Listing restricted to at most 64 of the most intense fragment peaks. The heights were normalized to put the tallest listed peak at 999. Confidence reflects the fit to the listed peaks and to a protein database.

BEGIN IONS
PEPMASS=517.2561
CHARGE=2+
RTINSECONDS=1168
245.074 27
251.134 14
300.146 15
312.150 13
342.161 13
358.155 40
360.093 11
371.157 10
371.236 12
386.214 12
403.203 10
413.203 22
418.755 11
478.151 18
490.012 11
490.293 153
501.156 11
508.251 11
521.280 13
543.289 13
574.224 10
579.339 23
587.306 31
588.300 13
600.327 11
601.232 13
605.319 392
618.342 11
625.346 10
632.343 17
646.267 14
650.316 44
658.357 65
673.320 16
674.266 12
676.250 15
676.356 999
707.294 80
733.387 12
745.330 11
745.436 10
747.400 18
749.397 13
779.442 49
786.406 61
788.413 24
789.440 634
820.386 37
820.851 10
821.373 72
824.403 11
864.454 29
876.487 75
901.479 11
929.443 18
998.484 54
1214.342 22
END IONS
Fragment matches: 490.29 = y4+; 605.32 = y5+ +D; 676.36 = y6+ +A; 789.44 = y7+ +L; 245.07 = b2+ +DE; 358.16 = b3+ +L; 371.24 = y3-H2O+; 587.31 = y5-H2O+; 386.21 = y7-H2O++; 508.25 = precursor-H2O++
Possible sequences:
1. DELADTTLR, probability 99%
PTMs: none
Calculated mass: 1032.5088 Da
Mass error: -10.7 ppm
Matched intensity: 68%
Bond coverage: 4 of 8
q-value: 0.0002
Measured neutral mass: 1032.498 Da
Order not shown by the fragments: D1-E2, T6-R9

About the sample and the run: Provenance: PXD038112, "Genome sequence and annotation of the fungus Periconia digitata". The biological material was derived from Periconia digitata. Conditions of this sample: strain: Y3 (CNCM I-4278); material: mycelium. Peptides were generated by digestion with trypsin. The mass spectrometer used for acquisition was timsTOF Pro.